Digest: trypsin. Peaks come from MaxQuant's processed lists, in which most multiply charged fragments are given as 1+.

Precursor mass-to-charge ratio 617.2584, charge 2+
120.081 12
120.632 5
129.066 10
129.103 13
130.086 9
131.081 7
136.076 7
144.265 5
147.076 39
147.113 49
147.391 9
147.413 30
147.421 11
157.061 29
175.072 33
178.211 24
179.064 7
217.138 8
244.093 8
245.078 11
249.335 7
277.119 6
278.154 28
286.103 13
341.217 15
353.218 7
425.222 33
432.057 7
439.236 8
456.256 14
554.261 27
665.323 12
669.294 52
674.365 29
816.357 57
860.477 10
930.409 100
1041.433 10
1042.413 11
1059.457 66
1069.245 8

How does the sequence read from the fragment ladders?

A precursor at m/z 617.2584 with charge 2+ means a neutral mass of 1232.502 Da.

Start at 19.018 (water plus a proton) and follow the y series from the C-terminus:
y1 147.113: +128.095 = K
y2 278.154: +131.041 = M
y3 425.222: +147.068 = F
y4 554.261: +129.039 = E
y5 669.294: +115.033 = D
y6 816.357: +147.063 = F
y7 930.409: +114.052 = N
y8 1059.457: +129.048 = E
Difference between MH+ and the last y ion: 174.05 = perhaps S + S

From these steps alone: <174.05>ENFDEFMK.

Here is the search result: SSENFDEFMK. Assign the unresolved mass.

The gap of 174.05 is SS, calculated 174.064.
Calculated mass 1232.502 Da; observed 1232.502 Da.

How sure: 99%
Labelled peaks: y7 (930.409) | y8 (1059.457) | y6 (816.357) | y5 (669.294) | y1 (147.113) | a2 (147.076) | y3 (425.222) | b2 (175.072) | b2-H2O (157.061) | y2 (278.154) | y4 (554.261) | y1-H2O (129.103) | b3-H2O (286.103) | F immonium (120.081) | int. DE (245.078) | y8-NH3 (1042.413) | y8-H2O (1041.433) | y1-NH3 (130.086) | int. EN (244.093) | int. EF (277.119)